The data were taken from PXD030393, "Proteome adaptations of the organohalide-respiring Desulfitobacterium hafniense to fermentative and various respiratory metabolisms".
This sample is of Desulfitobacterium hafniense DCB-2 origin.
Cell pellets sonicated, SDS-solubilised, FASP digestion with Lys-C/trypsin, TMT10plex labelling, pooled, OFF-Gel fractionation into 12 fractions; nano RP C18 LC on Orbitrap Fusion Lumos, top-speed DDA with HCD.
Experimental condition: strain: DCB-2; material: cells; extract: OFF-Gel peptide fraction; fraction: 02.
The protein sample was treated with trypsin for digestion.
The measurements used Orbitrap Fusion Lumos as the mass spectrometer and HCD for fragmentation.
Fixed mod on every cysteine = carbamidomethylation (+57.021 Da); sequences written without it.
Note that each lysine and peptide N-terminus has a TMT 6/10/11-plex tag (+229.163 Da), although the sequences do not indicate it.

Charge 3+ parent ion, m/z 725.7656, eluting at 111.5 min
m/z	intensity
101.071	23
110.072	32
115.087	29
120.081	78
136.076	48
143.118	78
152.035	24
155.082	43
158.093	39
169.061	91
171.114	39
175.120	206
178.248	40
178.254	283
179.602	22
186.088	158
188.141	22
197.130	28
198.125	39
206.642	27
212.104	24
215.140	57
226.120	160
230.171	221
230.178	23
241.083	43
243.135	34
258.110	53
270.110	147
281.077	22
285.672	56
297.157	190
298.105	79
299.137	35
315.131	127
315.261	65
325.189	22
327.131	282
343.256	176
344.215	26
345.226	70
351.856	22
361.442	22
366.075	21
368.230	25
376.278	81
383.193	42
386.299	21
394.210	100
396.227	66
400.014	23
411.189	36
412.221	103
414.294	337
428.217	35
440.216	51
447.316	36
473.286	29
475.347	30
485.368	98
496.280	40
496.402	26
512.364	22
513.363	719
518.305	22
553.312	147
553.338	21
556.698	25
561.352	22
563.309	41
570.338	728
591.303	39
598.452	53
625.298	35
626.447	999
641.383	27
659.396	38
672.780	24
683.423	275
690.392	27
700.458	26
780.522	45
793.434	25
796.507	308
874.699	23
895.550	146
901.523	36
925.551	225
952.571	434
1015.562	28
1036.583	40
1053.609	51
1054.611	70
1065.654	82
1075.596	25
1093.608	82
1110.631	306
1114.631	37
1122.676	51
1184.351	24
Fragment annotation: 175.12 is y_1+ +R; 345.23 is y_3+ +AV; 473.29 is y_4+ +Q; 570.34 is y_5+ +P; 285.67 is y_5++; 683.42 is y_6+ +I; 796.51 is y_7+ +I; 925.55 is y_8+ +E; 1053.61 is y_9+ +Q; 1110.63 is y_10+ +G; 343.26 is b_1+ +I; 414.29 is b_2+ +A; 513.36 is b_3+ +V; 626.45 is b_4+ +L; 780.52 is b_6+ +PG; 895.55 is b_7+ +D; 952.57 is b_8+ +G; 1065.65 is b_9+ +I; 1122.68 is b_10+ +G; 158.09 is y_1-NH3+; 553.31 is y_5-NH3+; 1036.58 is y_9-NH3+; 518.31 is y_9-H2O++; 1093.61 is y_10-NH3+; 315.26 is a_1+; 386.30 is a_2+; 485.37 is a_3+; 598.45 is a_4+; 143.12 is internal AV-CO; 155.08 is internal PG; 171.11 is internal AV; 186.09 is internal GQ; 198.13 is internal PQ-CO; 215.14 is internal EI-CO; 226.12 is internal PQ; 243.14 is internal EI; 258.11 is internal QE; 270.11 is internal PGD; 297.16 is internal PQA; 315.13 is internal GQE; 327.13 is internal PGDG; 383.19 is internal LPGD; 396.23 is internal PQAV; 428.22 is internal IGQE; 440.22 is internal PGDGI; 101.07 is imm(Q); 230.17 is intact tag
Proposed peptide: IAVLPGDGIGQEIIPQAVR (99%)
Modifications: only the fixed ones; Precursor error: +5.7 ppm; Intensity explained: 78%; Bond coverage: 16 of 18; From protein: 3-isopropylmalate dehydrogenase (leuB, Q24XT2); Protein positions: 4-22; Species: Desulfitobacterium hafniense; Residues whose order the peaks leave open: P5-G6, A17-V18